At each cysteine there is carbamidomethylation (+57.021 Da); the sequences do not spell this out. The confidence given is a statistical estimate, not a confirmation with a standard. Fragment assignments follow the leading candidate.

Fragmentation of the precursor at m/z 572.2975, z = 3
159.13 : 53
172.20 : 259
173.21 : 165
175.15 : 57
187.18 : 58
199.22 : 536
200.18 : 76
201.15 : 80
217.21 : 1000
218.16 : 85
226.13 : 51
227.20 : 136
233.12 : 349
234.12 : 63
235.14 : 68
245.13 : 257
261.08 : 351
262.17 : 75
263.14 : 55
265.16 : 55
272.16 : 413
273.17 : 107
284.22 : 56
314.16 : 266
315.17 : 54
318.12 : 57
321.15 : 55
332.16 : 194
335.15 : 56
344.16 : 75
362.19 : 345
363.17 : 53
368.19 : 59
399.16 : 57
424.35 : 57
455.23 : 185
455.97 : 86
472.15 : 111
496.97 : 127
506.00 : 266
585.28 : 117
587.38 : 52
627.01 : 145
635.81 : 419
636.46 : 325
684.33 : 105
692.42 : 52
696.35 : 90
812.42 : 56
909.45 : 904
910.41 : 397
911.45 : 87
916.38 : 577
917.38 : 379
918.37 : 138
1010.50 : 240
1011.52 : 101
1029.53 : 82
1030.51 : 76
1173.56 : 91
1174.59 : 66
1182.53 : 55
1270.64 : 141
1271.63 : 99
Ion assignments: y1 175.15, y2 335.15, y3 472.15, y4 585.28, y5 684.33, y6 812.42, y7 909.45, y8 1010.50, y8^2+ 506.00, y9 1173.56, y9^2+ 587.38, y10 1270.64, y10^2+ 635.81, y10^3+ 424.35, y11^2+ 692.42, b2 245.13, b3 332.16, y2-NH3 318.12, y8-H2O^2+ 496.97, y10-H2O^2+ 627.01, b2-H2O 227.20, b3-H2O 314.16, a2 217.21, y7^2+ or y3-NH3 455.23, y7 iso1 910.41, y8 iso1 1011.52, y9 iso1 1174.59, y10 iso1 1271.63
Best match: MISLPYTPQVIHCR (99%)
Modified residues: only the fixed ones | Elemental formula: C76H123N21O20S2 | Precursor mass error: +0.7 ppm | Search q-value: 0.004 | Protein: Nebulin (NEB, P20929) | Protein's organism: Homo sapiens | Order not fixed by the main ion series: M1-I2

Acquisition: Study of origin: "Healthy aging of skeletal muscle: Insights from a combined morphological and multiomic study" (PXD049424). Source species: Homo sapiens. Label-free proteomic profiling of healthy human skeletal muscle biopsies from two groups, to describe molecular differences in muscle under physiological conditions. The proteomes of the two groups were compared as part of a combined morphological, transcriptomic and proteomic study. Sample conditions: material: skeletal muscle biopsy; clinical group: healthy (no neuromuscular disorder); extract: whole tissue protein lysate, tryptic digest. The peptides result from digestion with trypsin. Recorded with HCD fragmentation (instrument: Orbitrap Fusion Lumos). Low-resolution MS/MS; allow 0.5 m/z on fragment masses.